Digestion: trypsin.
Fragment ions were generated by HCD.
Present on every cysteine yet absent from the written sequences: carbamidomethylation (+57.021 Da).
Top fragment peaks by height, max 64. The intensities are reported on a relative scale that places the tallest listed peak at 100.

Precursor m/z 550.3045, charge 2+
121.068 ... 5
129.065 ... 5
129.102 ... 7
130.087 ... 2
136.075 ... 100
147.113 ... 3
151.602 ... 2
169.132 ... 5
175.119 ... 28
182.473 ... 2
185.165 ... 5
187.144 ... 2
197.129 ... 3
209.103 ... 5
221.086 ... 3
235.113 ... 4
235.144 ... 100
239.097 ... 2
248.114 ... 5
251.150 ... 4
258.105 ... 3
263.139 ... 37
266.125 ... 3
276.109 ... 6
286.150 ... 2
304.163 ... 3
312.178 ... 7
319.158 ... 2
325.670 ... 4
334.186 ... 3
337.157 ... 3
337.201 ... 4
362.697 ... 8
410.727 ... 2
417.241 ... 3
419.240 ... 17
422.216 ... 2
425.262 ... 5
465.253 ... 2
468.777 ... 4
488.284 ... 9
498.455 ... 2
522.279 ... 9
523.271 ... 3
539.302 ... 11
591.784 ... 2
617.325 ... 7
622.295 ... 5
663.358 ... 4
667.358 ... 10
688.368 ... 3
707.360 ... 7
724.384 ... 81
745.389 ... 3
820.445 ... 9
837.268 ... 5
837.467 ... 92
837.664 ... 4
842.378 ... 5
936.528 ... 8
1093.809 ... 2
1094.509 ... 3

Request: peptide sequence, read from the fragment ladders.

The precursor's neutral mass is 1098.594 Da, given m/z 550.3045 and charge 2+.

y ladder, starting at 19.018 for water plus a proton, read from the C-terminus:
y1 175.119: +156.101 = R
y2 312.178: +137.059 = H
y3 425.262: +113.084 = L/I
y4 539.302: +114.040 = N
y5 667.358: +128.056 = Q
y6 724.384: +57.026 = G
y7 837.467: +113.083 = L/I
y8 936.528: +99.061 = V
From: last y ion; to: whole peptide (MH+); difference: 163.07 = Y

With a calculated mass of 1098.593 Da, YVIGQNLHR is the matched peptide. The ladders do not distinguish L from I.

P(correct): 99%
Peak annotations:
136.075  imm Y
175.119  y1
235.144  a2
251.150  int. LH
263.139  b2
312.178  y2
325.670  y5-NH3++
334.186  y5++
362.697  y6++
410.727  y7-NH3++
419.240  y7++
425.262  y3
468.777  y8++
522.279  y4-NH3
539.302  y4
667.358  y5
707.360  y6-NH3
724.384  y6
820.445  y7-NH3
837.467  y7
936.528  y8